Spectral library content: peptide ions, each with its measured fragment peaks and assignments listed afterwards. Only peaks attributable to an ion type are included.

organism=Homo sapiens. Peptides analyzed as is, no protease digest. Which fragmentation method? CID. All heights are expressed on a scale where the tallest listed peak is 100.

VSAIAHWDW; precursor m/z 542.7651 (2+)
- 205.0963	54 y1+
- 714.3005	32 y5+
- 827.3767	20 y6+
- 880.4342	100 b8+
- 898.4189	77 y7+
- 985.4723	18 y8+
Est. probability: 99%